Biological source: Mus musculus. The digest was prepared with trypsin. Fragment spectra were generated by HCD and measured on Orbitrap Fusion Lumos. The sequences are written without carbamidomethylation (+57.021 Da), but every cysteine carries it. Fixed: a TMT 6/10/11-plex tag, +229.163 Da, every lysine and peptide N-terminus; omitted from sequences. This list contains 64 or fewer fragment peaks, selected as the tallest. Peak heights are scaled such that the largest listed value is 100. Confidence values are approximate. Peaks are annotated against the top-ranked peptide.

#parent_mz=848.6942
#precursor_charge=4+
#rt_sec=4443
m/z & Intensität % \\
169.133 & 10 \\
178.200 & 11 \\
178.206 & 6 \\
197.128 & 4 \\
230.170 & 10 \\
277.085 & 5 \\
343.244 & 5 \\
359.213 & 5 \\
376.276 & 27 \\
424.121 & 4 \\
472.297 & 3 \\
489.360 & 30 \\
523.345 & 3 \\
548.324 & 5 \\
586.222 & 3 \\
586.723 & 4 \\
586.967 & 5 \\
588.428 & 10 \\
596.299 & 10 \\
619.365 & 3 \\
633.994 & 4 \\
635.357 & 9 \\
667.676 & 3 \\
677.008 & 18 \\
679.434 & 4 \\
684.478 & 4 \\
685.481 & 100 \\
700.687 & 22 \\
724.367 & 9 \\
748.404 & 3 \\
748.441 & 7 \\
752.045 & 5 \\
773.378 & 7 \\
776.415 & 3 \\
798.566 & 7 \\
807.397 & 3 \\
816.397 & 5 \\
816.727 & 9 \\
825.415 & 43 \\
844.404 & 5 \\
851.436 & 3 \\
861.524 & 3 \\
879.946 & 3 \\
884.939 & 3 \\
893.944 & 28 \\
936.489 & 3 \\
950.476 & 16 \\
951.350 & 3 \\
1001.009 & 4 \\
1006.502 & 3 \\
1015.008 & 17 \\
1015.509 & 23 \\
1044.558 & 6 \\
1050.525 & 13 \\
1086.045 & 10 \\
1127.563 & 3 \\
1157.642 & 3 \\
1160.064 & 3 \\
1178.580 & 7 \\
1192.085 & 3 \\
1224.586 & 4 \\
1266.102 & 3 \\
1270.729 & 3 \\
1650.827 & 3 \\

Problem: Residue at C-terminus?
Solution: K = lysine.

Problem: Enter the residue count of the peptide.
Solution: The peptide has 25 residues.

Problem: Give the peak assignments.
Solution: {"y4": 685.481, "b12²⁺": 825.415, "y2": 489.360, "b13²⁺": 893.944, "y1": 376.276, "b15²⁺ isotope": 1015.509, "b16³⁺": 700.687, "b15³⁺": 677.008, "b15²⁺": 1015.008, "b6": 950.476, "b16²⁺": 1050.525, "y3": 588.428, "tag ion": 230.170, "b13³⁺": 596.299, "b17²⁺": 1086.045, "int(PV-CO)": 169.133, "b19³⁺ isotope": 816.727, "b17³⁺": 724.367, "b18³⁺": 773.378, "b8": 1178.580, "y5": 798.566, "y4²⁺": 343.244, "b1": 359.213, "b19³⁺": 816.397, "int(M[+15.9949]E)": 277.085, "int(PV)": 197.128, "b14³⁺": 633.994, "int(M[+15.9949]EM[+15.9949])": 424.121, "b2": 472.297, "b13-H2O²⁺": 884.939, "b3": 619.365, "b4": 748.404, "b15-NH3²⁺": 1006.502}

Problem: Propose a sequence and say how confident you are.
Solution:
1) ELFESDLDRISDHLEAAM[+15.9949]EM[+15.9949]IPVLK (99%)